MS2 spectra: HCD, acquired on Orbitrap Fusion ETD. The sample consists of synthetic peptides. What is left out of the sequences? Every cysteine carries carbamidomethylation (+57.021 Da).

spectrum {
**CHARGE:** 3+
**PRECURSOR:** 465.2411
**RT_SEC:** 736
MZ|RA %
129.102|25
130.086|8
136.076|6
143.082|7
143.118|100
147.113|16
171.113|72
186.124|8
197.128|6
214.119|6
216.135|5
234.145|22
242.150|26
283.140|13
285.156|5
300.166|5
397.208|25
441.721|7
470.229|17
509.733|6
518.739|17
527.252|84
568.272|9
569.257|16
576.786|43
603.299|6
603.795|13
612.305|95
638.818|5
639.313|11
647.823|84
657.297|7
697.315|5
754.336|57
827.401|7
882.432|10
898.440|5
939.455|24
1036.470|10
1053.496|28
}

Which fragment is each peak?
147.113: y1 +K; 234.145: y2 +S; 397.208: y3 +Y; 569.257: y5 +GD; 697.315: y6 +Q; 754.336: y7 +G; 882.432: y8 +K; 441.721: y8++; 939.455: y9 +G; 470.229: y9++; 1053.496: y10 +N; 527.252: y10++; 576.786: y11++ +V; 612.305: y12++ +A; 647.823: y13++ +A; 171.113: b2 +VA; 242.150: b3 +A; 129.102: y1-H2O; 130.086: y1-NH3; 216.135: y2-H2O; 1036.470: y10-NH3; 518.739: y10-NH3++; 568.272: y11-NH3++; 603.299: y12-H2O++; 603.795: y12-NH3++; 638.818: y13-H2O++; 639.313: y13-NH3++; 143.118: a2; 143.082: int AA; 186.124: int GK; 214.119: int VN; 285.156: int AVN; 300.166: int NGK; 136.076: immonium Y

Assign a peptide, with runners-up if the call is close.
VAAVNGKGQGDYSK
Conf.: 99%

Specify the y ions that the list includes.
y1, y2, y3, y5, y6, y7, y8, y9, y10, y11, y12 and y13.

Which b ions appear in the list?
b2 and b3.

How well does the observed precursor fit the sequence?
The theoretical value, m/z 465.2405, yields a relative error of +1.2 ppm.